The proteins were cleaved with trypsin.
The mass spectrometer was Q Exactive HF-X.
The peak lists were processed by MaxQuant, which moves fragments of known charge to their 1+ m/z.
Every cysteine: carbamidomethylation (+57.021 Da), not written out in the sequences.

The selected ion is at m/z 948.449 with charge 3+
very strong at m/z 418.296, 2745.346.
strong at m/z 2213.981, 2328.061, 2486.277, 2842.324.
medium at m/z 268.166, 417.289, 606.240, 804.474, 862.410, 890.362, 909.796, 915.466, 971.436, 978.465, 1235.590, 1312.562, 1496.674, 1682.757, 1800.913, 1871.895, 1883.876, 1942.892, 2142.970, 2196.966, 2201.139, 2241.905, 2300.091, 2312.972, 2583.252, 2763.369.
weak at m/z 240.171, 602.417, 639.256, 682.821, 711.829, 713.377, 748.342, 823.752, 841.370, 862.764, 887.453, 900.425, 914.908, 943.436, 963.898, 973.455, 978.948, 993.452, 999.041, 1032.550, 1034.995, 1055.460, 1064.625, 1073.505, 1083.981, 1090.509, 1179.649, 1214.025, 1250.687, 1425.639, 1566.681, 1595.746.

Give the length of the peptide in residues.
26 residues in total.

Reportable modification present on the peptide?
Yes. Present: a heavy SILAC label on R9, phosphorylation on S12 and a SILAC label on K26.

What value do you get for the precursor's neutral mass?
From (m/z − 1.00728) × 3 we get 2842.325 Da.

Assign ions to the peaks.
IPG internal (268.166) | y4 (418.296) | y6 (602.417) | b13-H3PO4++ (682.821) | PSTHQR(+6) internal (713.377) | b14-H3PO4++ (748.342) | y8 (804.474) | b16-H3PO4++ (841.370) | y17-H3PO4++ (887.453) | b16++ (890.362) | y24+++ (900.425) | b17-H3PO4++ (914.908) | b17++ (963.898) | b18-H3PO4++ (971.436) | y19-H3PO4++ (1032.550) | y10 (1064.625) | y11 (1179.649) | b12-H3PO4 (1235.590) | y12 (1250.687) | b15-H3PO4 (1566.681) | y17 (1871.895) | y20-H3PO4 (2201.139) | b20 (2241.905) | b21 (2312.972) | b22-H3PO4 (2328.061) | y23-H3PO4 (2486.277)

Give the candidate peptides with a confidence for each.
1) GSDPSTHQR(+6)PPS(ph)EMADFLSDAIPGLK(+4) (0.95)